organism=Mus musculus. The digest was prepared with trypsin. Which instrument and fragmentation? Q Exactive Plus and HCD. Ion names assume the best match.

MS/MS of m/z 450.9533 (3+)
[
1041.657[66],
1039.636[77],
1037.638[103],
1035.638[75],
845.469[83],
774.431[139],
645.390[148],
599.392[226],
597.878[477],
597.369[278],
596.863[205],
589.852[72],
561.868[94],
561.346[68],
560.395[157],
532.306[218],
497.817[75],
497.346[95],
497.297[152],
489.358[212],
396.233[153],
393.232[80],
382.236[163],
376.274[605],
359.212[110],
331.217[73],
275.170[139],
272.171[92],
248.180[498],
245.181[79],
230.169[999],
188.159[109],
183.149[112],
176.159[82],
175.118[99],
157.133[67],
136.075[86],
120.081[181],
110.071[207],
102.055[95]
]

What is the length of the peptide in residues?
Peptide length = 7 residues.

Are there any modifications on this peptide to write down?
Modified: yes (a TMT 6/10/11-plex tag on the N-terminus and a TMT 6/10/11-plex tag on K7).

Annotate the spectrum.
230.169 is tag ion, 376.274 is y1, 532.306 is b2-NH3, 489.358 is y2, 560.395 is y3, 396.233 is b4++, 645.390 is b3-NH3, 275.170 is b2++, 774.431 is b4-NH3, 102.055 is Imm-E, 136.075 is Imm-Y, 845.469 is b5-NH3, 393.232 is b1, 245.181 is y2++

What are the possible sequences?
(+229.16)-YRLEALK(+229.16) (0.99)

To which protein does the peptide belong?
Exportin-5 (Xpo5, Q924C1), residues 29 to 35.

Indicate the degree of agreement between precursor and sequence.
Theoretical m/z 450.9552; mass error -4.1 ppm.

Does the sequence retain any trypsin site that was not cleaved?
The missed-cleavage count is 1, with no cut after R2.

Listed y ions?
y1, y2 and y3.